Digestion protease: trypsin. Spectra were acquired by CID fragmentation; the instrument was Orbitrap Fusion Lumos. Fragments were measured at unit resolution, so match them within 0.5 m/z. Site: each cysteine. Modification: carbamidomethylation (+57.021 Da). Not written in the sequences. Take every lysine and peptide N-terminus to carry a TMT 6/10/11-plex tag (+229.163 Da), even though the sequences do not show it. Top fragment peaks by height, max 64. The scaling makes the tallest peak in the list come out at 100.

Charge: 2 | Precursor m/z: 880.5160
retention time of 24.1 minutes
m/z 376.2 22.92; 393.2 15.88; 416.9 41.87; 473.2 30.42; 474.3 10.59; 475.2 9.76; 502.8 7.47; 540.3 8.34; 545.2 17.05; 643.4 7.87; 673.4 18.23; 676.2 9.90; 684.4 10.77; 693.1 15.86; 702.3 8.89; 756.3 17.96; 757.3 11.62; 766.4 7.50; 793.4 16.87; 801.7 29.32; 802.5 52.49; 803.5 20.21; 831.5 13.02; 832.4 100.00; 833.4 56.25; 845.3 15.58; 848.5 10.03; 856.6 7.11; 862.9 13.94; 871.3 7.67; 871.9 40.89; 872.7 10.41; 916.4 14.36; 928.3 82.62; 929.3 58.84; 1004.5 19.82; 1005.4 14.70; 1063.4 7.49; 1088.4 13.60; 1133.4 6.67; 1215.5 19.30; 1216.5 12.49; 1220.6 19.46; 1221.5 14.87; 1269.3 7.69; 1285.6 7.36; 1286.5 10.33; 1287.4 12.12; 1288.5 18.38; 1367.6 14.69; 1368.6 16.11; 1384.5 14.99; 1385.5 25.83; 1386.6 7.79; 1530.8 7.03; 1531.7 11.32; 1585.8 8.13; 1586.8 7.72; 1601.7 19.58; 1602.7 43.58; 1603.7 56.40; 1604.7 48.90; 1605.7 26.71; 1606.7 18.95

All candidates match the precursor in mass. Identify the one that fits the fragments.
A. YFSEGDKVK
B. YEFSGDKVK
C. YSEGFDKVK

Pick A, YFSEGDKVK.

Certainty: almost certain
Ion assignments:
mz,ion
376.2,y1
393.2,b1
475.2,y2
502.8,y5^2+
540.3,b2
643.4,b7^2+
684.4,y8^2+
756.3,b4
832.4,y3
833.4,y3 isotope
871.3,prec-H2O^2+
928.3,b6
929.3,b6 isotope
1004.5,y5
1005.4,y5 isotope
1133.4,y6
1220.6,y7
1221.5,y7 isotope
1285.6,b7
1367.6,b8-NH3 or y8
1384.5,b8